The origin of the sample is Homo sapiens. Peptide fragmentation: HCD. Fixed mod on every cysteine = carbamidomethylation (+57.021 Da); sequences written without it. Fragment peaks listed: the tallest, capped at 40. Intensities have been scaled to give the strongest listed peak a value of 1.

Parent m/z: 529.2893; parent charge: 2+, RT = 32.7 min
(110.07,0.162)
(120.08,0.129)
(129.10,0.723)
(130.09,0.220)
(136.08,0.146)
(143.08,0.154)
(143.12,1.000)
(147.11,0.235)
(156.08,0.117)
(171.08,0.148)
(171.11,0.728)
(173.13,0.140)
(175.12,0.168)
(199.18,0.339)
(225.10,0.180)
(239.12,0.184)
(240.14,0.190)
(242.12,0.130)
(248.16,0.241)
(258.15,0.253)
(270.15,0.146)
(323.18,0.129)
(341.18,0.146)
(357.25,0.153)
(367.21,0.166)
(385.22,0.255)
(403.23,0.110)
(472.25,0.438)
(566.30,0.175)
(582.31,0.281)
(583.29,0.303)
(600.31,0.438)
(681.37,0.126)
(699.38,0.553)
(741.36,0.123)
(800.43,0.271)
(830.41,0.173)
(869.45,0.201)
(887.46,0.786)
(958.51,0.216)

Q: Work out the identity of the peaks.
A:
| m/z | ion |
|---|---|
| 147.11 | y1 +K |
| 248.16 | y2 +T |
| 385.22 | y3 +H |
| 472.25 | y4 +S |
| 600.31 | y5 +Q |
| 699.38 | y6 +V |
| 800.43 | y7 +T |
| 887.46 | y8 +S |
| 958.51 | y9 +A |
| 171.11 | b2 +VA |
| 258.15 | b3 +S |
| 129.10 | y1-H2O |
| 130.09 | y1-NH3 |
| 367.21 | y3-H2O |
| 582.31 | y5-H2O |
| 583.29 | y5-NH3 |
| 681.37 | y6-H2O |
| 869.45 | y8-H2O |
| 240.14 | b3-H2O |
| 341.18 | b4-H2O |
| 143.12 | a2 |
| 225.10 | int. SH |
| 239.12 | int. HT |
| 110.07 | H immonium |

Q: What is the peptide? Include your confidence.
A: VASTVQSHTK, 99%

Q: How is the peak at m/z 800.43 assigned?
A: m/z 800.43 represents y7, namely the last 7 residues (TVQSHTK), charge 1+.

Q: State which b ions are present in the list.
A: b2 and b3.

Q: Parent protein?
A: Guanylate-binding protein 5 (GBP5, Q96PP8), residues 67 to 76.

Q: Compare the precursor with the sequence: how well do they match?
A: Referenced to the computed m/z of 529.2855, the error is +7.3 ppm.